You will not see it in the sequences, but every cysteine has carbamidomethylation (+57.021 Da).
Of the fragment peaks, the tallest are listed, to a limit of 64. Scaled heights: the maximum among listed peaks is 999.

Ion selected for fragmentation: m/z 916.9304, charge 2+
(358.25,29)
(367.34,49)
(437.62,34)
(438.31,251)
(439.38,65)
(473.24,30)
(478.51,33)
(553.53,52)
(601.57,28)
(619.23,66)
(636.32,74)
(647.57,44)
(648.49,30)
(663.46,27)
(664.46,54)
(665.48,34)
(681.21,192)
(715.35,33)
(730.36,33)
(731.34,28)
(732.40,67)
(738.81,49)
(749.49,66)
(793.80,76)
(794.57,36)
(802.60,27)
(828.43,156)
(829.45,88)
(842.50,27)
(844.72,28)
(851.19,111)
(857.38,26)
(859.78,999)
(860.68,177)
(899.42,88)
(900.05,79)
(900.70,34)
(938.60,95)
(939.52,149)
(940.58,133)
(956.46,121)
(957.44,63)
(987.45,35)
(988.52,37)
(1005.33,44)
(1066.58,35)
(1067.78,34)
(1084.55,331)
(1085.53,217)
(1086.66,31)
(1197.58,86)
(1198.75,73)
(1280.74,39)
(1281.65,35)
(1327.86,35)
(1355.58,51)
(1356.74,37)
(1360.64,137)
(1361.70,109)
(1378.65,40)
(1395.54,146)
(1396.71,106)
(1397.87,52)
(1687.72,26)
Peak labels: 367.34 (y3 +GYK), 438.31 (y4 +A), 681.21 (y6 +QD), 828.43 (y7 +F), 956.46 (y8 +Q), 1084.55 (y9 +K), 1197.58 (y10 +I), 1360.64 (y11 +Y), 802.60 (y13++ +QD), 859.78 (y14++ +N), 358.25 (b3 +DNQ), 473.24 (b4 +D), 636.32 (b5 +Y), 749.49 (b6 +I), 1005.33 (b8 +KQ), 1280.74 (b10 +FQ), 1395.54 (b11 +D), 663.46 (y6-H2O), 939.52 (y8-NH3), 1066.58 (y9-H2O), 619.23 (b5-NH3), 732.40 (b6-NH3), 987.45 (b8-H2O), 988.52 (b8-NH3), 1378.65 (b11-NH3), 439.38 (y4 13C), 829.45 (y7 13C), 957.44 (y8 13C), 1085.53 (y9 13C), 1198.75 (y10 13C), 1281.65 (b10 13C), 1361.70 (y11 13C), 1396.71 (b11 13C)
Best candidate: DNQDYIKQFQDAGYK
Assignment confidence: 0.99
Alternatives: nothing close
Precursor error: +4.7 ppm
Cleavages seen: 12 of 14
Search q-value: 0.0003
Protein: Alkaline phosphatase (E0H31_11360, A0A8G2J233)

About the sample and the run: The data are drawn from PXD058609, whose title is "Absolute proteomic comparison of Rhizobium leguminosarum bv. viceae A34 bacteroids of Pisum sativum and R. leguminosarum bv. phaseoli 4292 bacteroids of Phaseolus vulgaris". Sample conditions: material: root nodule bacteroids. Digest: trypsin. For these measurements the instrument was LTQ Orbitrap and fragmentation was done by CID. Fragment tolerance: 0.5 m/z.